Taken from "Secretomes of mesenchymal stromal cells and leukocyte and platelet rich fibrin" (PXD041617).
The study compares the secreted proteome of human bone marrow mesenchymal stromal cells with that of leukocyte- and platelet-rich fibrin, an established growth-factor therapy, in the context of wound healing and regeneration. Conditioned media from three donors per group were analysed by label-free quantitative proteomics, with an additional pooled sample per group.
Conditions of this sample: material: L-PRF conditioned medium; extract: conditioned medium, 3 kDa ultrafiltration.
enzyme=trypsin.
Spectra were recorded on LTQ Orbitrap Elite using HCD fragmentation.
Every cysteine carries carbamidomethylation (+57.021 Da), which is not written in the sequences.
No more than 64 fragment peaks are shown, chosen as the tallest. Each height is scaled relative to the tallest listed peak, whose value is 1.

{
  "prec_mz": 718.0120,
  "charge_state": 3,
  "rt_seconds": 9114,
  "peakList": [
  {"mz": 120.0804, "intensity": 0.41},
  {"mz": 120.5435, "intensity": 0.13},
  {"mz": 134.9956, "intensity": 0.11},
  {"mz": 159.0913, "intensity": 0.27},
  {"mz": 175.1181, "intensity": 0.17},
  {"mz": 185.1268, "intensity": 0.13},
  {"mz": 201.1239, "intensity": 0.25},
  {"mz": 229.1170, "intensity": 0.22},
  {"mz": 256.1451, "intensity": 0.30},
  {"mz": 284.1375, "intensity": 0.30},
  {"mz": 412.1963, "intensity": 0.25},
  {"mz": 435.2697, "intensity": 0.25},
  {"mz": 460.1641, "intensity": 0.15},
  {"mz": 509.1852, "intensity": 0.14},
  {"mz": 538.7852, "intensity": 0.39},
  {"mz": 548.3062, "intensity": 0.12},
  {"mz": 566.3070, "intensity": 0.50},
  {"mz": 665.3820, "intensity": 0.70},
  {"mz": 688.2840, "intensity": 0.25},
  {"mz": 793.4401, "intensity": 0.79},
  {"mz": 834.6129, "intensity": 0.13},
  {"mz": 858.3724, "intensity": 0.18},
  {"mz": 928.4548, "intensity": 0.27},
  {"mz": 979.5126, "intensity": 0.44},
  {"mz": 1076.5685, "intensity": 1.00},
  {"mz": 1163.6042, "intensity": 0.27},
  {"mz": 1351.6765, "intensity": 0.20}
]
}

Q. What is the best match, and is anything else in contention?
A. VEGSDAEIGMSPWQVMLFR, 0.99

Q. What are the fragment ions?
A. 175.1181 [y1], 435.2697 [y3], 566.3070 [y4], 665.3820 [y5], 793.4401 [y6], 979.5126 [y7], 1076.5685 [y8], 538.7852 [y8²⁺], 1163.6042 [y9], 1351.6765 [y11], 229.1170 [b2], 688.2840 [b7], 858.3724 [b9], 201.1239 [a2], 256.1451 [PW-CO internal], 284.1375 [PW internal], 412.1963 [PWQ internal], 120.0804 [F immonium], 159.0913 [W immonium]